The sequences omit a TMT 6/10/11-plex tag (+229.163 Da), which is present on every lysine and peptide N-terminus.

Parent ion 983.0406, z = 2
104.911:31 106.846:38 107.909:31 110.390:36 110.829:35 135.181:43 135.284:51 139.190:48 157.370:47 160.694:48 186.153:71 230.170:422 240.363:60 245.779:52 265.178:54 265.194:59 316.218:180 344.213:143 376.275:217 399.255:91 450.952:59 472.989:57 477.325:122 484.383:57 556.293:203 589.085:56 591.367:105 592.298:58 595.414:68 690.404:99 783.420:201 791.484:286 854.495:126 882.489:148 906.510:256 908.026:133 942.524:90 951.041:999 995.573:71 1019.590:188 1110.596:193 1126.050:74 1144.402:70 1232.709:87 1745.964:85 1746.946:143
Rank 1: NM[+15.9949]ELNVLDSLNTK (prob. 99%)
Modifications: oxidation on M2; Calculated monoisotopic mass: 1964.0654 Da; Precursor mass error: +0.6 ppm; Bond coverage: 8 of 12; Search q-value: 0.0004; Neutral mass: 1964.067 Da; Order not fixed by the main ion series: M2-L4, N5-V6, S9-L10
Fragment matches: whole tag 230.170; a1 316.218; b1 344.213; y1 376.275; y2 477.325; b3-CH4SO 556.293; y3 591.367; a3 592.298; b5-CH4SO 783.420; y5 791.484; b6-CH4SO 882.489; y6 906.510; precursor-CH4SO(2+) 951.041; b7-CH4SO 995.573; y7 1019.590; b8-CH4SO 1110.596; y9 1232.709

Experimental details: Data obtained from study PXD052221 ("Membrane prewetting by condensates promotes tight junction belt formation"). The sample was taken from Canis lupus familiaris. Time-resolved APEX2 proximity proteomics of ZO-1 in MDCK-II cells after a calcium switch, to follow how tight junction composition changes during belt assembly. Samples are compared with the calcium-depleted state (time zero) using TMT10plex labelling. Recorded for this sample: strain: MDCK-II. The sample was digested using trypsin. For these measurements the instrument was Orbitrap Fusion Lumos.